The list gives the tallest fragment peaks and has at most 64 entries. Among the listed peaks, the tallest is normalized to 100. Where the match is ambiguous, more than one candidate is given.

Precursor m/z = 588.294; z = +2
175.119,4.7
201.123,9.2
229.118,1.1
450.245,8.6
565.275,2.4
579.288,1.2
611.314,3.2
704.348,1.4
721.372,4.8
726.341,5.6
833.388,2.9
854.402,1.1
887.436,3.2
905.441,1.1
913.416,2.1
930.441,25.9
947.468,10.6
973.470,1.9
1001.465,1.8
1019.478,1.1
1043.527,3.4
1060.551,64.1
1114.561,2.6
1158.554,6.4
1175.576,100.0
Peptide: DLPERDQFR
Reliability: 99%
Next best: none
Mods: none
Monoisotopic mass: 1174.5731 Da
Intensity explained: 94%
Cleavages seen: 7 of 8
Fragment annotation: 175.119: y1, 201.123: a2, 229.118: b2, 450.245: y3, 565.275: y4, 579.288: precursor-H2O++, 611.314: b5, 704.348: y5-NH3, 721.372: y5, 726.341: b6, 833.388: y6-NH3, 854.402: b7, 930.441: y7-NH3, 947.468: y7, 973.470: a8, 1001.465: b8, 1043.527: y8-NH3, 1060.551: y8, 1175.576: precursor

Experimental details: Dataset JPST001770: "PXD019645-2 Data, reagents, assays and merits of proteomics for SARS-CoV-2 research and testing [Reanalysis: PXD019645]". Proteolysis was carried out with trypsin. Recorded on Orbitrap Fusion Lumos.